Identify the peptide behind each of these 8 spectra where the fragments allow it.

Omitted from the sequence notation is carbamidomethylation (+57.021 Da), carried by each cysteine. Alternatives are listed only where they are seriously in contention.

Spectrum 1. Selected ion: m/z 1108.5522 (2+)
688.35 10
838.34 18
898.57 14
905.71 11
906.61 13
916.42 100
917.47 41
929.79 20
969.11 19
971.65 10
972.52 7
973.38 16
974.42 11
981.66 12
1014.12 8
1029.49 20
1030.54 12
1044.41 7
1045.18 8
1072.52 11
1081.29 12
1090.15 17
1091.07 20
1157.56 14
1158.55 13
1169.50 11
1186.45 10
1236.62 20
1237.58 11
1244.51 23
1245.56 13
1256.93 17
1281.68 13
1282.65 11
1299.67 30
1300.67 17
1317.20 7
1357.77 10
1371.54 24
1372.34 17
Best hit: QALQAAGSMISGALPMGGAGEAAR at M+1
Confidence: 0.90
Mods: none
Bonds covered: 7 of 23
Residues whose order the peaks leave open: A2-M9, G12-A13, P15-M16, G17-R24
Fragment annotation: 688.35 -> y8, 916.42 -> y10, 1029.49 -> y11, 1157.56 -> y13, 1244.51 -> y14, 1357.77 -> y15, 1044.41 -> y23++, 1186.45 -> b13, 1299.67 -> b14, 1169.50 -> b13-NH3, 1281.68 -> b14-H2O, 917.47 -> y10 isotope, 1245.56 -> y14 isotope, 1300.67 -> b14 isotope

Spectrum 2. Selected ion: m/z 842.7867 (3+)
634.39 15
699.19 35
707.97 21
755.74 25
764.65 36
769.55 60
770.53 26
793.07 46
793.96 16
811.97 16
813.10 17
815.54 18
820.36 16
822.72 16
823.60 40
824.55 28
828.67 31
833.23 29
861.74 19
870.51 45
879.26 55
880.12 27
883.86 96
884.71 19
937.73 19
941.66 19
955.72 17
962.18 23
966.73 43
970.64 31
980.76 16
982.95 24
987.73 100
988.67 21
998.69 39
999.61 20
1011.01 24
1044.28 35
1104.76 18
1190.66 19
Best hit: RDTEIWLQAATELGATPAQLAAAK at M+1
Confidence: 0.80
Fragment annotation: 769.55 -> y8, 870.51 -> y9, 941.66 -> y10, 998.69 -> y11, 707.97 -> b12++, 764.65 -> b13++, 793.07 -> b14++, 828.67 -> b15++, 879.26 -> b16++, 770.53 -> y8 isotope, 999.61 -> y11 isotope

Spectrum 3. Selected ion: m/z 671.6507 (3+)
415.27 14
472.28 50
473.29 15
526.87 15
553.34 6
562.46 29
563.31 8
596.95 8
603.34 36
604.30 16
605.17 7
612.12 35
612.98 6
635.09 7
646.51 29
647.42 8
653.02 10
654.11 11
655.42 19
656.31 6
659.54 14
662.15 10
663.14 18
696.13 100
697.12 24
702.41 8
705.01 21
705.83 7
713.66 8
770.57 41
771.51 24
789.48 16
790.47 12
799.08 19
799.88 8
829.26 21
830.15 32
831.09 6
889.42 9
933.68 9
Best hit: MPSTSADAQYAVSVMGPNGK at M+2
Confidence: 0.90
Mods: none
Bonds covered: 7 of 19
Residues whose order the peaks leave open: M1-Q9, A11-V12, P17-K20
Fragment annotation: 415.27 -> y4, 472.28 -> y5, 603.34 -> y6, 702.41 -> y7, 789.48 -> y8, 889.42 -> b9, 526.87 -> b10++, 612.12 -> b12++, 655.42 -> b13++, 705.01 -> b14++, 770.57 -> b15++, 799.08 -> b16++, 646.51 -> b13-H2O++, 696.13 -> b14-H2O++, 473.29 -> y5 isotope, 604.30 -> y6 isotope

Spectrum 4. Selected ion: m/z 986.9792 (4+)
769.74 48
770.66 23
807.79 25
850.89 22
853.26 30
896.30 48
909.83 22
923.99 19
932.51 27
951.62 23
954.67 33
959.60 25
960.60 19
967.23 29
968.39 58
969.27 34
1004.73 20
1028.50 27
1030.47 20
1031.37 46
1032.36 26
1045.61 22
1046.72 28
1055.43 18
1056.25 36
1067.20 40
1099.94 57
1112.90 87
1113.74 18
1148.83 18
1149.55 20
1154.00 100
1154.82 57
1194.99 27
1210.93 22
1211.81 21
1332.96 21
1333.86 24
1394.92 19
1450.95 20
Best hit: YAQHFVDALSFDENPVEYLMNRFPTAGLKPEGMR at M+2
Confidence: 0.45
Runners-up: YAQHFVDALSFDENPVEYLMN(+0.98)RFPTAGLKPEGMR at M+1, 0.35; YAQHFVDALSFDEN(+0.98)PVEYLMNRFPTAGLKPEGMR at M+1, 0.05
The 1 Da shift has two readings: isotope or deamidation.
Fragment annotation, taking the likeliest candidate: 1154.00 -> y20++, 769.74 -> y20+++, 1210.93 -> y21++, 807.79 -> y21+++, 1332.96 -> y23++, 1004.73 -> y26+++, 1099.94 -> y29+++, 1148.83 -> y30+++, 932.51 -> b8, 1045.61 -> b9, 1046.72 -> y18-H2O++, 1028.50 -> b9-NH3 or y27+++

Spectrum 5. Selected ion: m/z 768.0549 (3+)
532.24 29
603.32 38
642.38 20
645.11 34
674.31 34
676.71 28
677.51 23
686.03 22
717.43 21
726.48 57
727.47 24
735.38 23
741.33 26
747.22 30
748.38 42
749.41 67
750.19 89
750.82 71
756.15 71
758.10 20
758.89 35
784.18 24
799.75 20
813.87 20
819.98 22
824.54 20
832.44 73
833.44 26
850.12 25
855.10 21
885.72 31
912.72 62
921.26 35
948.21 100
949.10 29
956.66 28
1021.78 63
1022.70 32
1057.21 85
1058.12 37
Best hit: TSAFADAAAVLHQSVSAAAAAGADK at M+1
Confidence: 0.99
Mods: none
Bonds covered: 14 of 24
Residues whose order the peaks leave open: T1-S2, V10-S14, S16-A17, G22-K25
Fragment annotation: 532.24 -> y6, 603.32 -> y7, 674.31 -> y8, 832.44 -> y10, 748.38 -> y16++, 784.18 -> y17++, 855.10 -> y19++, 912.72 -> y20++, 948.21 -> y21++, 1021.78 -> y22++, 1057.21 -> y23++, 686.03 -> b14++, 850.12 -> b18++, 885.72 -> b19++, 921.26 -> b20++, 956.66 -> b21++, 717.43 -> b8-H2O, 642.38 -> y14++ or b13++, 735.38 -> b8 or b15++, 833.44 -> y10 isotope

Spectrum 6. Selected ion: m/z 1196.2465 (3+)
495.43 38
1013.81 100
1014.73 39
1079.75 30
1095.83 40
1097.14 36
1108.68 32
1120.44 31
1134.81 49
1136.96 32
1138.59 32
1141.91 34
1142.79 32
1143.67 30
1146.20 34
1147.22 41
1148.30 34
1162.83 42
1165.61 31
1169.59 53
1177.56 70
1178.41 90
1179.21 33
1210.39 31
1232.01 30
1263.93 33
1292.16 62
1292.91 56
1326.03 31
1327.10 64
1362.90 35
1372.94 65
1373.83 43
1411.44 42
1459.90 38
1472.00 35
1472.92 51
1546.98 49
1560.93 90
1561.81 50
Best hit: YEPMMIQQNGGPTIFGACMSPLAQEILIANYK at M+1
Confidence: 0.55
Runners-up: YEPMMIQQN(+0.98)GGPTIFGACMSPLAQEILIANYK, 0.25
The 1 Da shift has two readings: isotope or deamidation.
Fragment annotation, taking the likeliest candidate: 495.43 -> y4, 1162.83 -> y10, 1372.94 -> y12, 1459.90 -> y13, 1013.81 -> y18++, 1169.59 -> y21++, 1411.44 -> y26++, 1560.93 -> b14, 1147.22 -> b21-H2O++, 1373.83 -> y12 isotope, 1561.81 -> b14 isotope

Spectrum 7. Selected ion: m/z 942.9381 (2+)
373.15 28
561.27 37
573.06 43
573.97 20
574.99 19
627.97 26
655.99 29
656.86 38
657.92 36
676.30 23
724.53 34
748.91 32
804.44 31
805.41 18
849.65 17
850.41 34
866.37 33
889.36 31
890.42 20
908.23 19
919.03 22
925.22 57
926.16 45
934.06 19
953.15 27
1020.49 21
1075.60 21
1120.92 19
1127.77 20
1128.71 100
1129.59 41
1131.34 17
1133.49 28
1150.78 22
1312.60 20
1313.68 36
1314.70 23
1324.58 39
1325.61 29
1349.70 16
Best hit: SVSDFSELTDKN(+0.98)STPEK
Confidence: 0.99
Mods: deamidation on N12
Error: -1.1 ppm
Bonds covered: 8 of 16
Residues whose order the peaks leave open: S1-D4, S6-E7, T9-D10, S13-T14, P15-K17
Fragment annotation: 373.15 -> y3, 561.27 -> y5, 676.30 -> y6, 804.44 -> y7, 1020.49 -> y9, 1133.49 -> y10, 1349.70 -> y12, 748.91 -> y13++, 1324.58 -> b12, 934.06 -> precursor-H2O++, 805.41 -> y7 isotope, 1325.61 -> b12 isotope

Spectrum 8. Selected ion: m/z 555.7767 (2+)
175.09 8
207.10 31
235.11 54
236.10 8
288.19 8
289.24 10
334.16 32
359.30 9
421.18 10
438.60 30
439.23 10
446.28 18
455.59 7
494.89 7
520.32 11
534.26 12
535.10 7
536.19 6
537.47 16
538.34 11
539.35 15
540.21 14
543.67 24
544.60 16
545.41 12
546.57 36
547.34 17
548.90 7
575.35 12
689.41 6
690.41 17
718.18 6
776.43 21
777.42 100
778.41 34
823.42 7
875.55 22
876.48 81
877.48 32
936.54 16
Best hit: AYVSN(+0.98)ESAIR
Confidence: 0.99
Mods: deamidation on N5
Error: +3.2 ppm
Bonds covered: 9 of 9
Residues whose order the peaks leave open: none
Fragment annotation: 175.09 -> y1, 288.19 -> y2, 359.30 -> y3, 446.28 -> y4, 575.35 -> y5, 690.41 -> y6, 777.42 -> y7, 876.48 -> y8, 438.60 -> y8++, 520.32 -> y9++, 235.11 -> b2, 334.16 -> b3, 421.18 -> b4, 823.42 -> b8, 936.54 -> b9, 207.10 -> a2, 546.57 -> precursor-H2O++, 778.41 -> y7 isotope, 877.48 -> y8 isotope

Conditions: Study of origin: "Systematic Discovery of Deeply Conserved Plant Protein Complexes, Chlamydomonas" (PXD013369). The biological source of the sample is Chlamydomonas reinhardtii. The peptides come from proteins digested with trypsin. Low-resolution MS/MS; allow 0.5 m/z on fragment masses.